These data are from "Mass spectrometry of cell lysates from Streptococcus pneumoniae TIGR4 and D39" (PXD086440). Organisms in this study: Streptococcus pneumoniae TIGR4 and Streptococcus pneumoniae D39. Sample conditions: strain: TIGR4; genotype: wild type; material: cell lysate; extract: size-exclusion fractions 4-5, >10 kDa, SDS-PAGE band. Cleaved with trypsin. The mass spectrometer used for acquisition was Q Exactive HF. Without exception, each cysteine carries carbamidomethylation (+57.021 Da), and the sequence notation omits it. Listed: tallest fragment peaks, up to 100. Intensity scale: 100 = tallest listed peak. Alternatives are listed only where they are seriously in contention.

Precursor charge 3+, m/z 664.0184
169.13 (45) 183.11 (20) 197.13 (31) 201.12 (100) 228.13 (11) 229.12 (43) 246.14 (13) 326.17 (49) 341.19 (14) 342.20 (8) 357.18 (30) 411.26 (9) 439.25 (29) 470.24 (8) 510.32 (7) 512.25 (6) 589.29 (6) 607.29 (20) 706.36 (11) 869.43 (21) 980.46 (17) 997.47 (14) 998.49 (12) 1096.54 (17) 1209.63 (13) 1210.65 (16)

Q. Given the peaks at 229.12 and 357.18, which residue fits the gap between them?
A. The separation is 128.06, consistent with glutamine (Q) at residue mass 128.06.

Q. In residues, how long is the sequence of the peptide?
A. Peptide length = 17 residues.

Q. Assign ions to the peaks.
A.
ion	m/z
a2	201.12
int. PVE	326.17
int. VP-CO	169.13
b2	229.12
int. VP	197.13
b3	357.18
int. PVEL	439.25
y7	869.43
y5	607.29
y8-NH3	980.46
y9	1096.54
y10 isotope	1210.65
y8	997.47
y3	341.19
y10	1209.63
int. QV	228.13
y6	706.36
y4	470.24
int. VEL	342.20
y5-H2O	589.29

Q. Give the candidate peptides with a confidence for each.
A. DLQVPVELVQYVHEHGK, probability 99%

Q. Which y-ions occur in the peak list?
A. y3, y4, y5, y6, y7, y8, y9 and y10.

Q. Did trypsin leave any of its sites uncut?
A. It has none.

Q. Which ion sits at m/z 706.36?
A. Identity of m/z 706.36: y6 - the last 6 residues (VHEHGK), charge 1+.

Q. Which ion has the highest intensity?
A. It is a2 at m/z 201.12: the first 2 residues (DL), charge 1+, minus CO.